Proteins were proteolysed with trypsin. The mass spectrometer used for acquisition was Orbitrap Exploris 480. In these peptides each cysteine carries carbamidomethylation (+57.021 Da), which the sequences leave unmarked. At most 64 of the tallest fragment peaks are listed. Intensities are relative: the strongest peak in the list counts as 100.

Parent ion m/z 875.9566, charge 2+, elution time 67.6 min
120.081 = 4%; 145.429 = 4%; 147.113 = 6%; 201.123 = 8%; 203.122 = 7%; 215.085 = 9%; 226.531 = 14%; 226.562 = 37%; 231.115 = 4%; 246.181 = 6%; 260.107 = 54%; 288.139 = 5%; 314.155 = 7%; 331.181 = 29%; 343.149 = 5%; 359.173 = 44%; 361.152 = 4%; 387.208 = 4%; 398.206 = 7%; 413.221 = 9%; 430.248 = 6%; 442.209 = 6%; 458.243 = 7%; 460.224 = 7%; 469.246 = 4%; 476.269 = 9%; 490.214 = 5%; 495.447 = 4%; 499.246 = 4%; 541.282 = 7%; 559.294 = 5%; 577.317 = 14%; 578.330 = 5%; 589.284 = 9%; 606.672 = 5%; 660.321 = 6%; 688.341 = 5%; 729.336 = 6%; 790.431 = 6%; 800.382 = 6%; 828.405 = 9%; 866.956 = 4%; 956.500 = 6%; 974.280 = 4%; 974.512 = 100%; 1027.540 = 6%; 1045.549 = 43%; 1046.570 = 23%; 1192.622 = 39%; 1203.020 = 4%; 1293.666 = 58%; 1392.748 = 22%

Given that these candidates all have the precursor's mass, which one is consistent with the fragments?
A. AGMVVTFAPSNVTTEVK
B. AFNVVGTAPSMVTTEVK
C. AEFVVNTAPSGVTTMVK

AGMVVTFAPSNVTTEVK, candidate A.

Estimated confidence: 0.99
Fragment matches:
* 974.512 = y9+
* 1293.666 = y12+
* 260.107 = b3+
* 359.173 = b4+
* 1045.549 = y10+
* 1192.622 = y11+
* 331.181 = a4+
* 1392.748 = y13+
* 577.317 = y5+
* 476.269 = y4+
* 201.123 = int(VT)
* 541.282 = b6-H2O+
* 203.122 = int(MV-CO)
* 458.243 = b5+
* 398.206 = int(PSNV)
* 956.500 = y9-H2O+
* 790.431 = y7+
* 430.248 = a5+
* 147.113 = y1+
* 1027.540 = y10-H2O+
* 246.181 = y2+
* 559.294 = b6+
* 688.341 = b7-H2O+
* 288.139 = int(GMV)
* 387.208 = int(GMVV)
* 866.956 = precursor-H2O++
* 231.115 = int(MV)
* 120.081 = imm. F